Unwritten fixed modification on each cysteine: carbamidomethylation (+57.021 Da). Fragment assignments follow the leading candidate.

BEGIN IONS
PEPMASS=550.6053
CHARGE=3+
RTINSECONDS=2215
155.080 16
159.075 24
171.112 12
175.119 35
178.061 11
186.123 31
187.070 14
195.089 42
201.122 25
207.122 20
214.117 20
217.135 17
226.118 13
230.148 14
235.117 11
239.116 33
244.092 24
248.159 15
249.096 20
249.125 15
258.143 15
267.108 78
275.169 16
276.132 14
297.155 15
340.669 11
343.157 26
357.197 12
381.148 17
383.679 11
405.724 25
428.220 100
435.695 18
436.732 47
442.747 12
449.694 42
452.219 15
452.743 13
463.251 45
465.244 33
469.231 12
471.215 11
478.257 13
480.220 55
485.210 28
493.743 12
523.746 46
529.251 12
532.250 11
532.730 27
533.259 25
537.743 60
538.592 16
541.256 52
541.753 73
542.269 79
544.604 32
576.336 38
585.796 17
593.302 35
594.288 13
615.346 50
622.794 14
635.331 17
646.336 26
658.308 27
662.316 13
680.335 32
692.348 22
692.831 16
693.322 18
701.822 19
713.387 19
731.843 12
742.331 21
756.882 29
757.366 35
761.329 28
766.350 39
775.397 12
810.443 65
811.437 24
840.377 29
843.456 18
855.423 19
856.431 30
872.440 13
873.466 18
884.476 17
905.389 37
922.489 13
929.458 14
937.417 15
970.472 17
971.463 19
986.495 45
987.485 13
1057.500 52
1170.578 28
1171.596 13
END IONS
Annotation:
- 248.16: y(2)+
- 463.25: y(5)+
- 576.34: y(6)+
- 713.39: y(7)+
- 357.20: y(7)++
- 810.44: y(8)+
- 405.72: y(8)++
- 970.47: y(9)+
- 1057.50: y(10)+
- 529.25: y(10)++
- 1170.58: y(11)+
- 585.80: y(11)++
- 635.33: y(12)++
- 692.35: y(13)++
- 756.88: y(14)++
- 267.11: b(2)+
- 381.15: b(3)+
- 480.22: b(4)+
- 593.30: b(5)+
- 297.16: b(5)++
- 680.34: b(6)+
- 340.67: b(6)++
- 840.38: b(7)+
- 937.42: b(8)+
- 537.74: b(9)++
- 594.29: b(10)++
- 622.79: b(11)++
- 658.31: b(12)++
- 701.82: b(13)++
- 230.15: y(2)-H2O+
- 249.10: b(2)-H2O+
- 662.32: b(6)-H2O+
- 692.83: b(13)-H2O++
- 693.32: b(13)-NH3++
- 239.12: a(2)+
- 544.60: prec-H2O+++
- 343.16: int(ENV)
Best candidate: HENVISCPHLGASTK 99%
PTMs: only the fixed ones
Theoretical neutral mass: 1648.7991 Da
Explained intensity: 39%
Bonds covered: 13 of 14
Protein: D-3-phosphoglycerate dehydrogenase (Phgdh, G3HP75)
Location: 275-289
Observed mass: 1648.794 Da
Residues the ladder does not order: T14-K15

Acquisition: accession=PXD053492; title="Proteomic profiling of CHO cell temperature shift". The biological material was derived from Cricetulus griseus. Sample details: strain: CHO-K1 (monoclonal antibody producing); material: cells; medium: SFM-II; treatment: 37 °C (no shift). The digestion used trypsin. The mass spectrometer used was Orbitrap Eclipse, with HCD as the fragmentation method.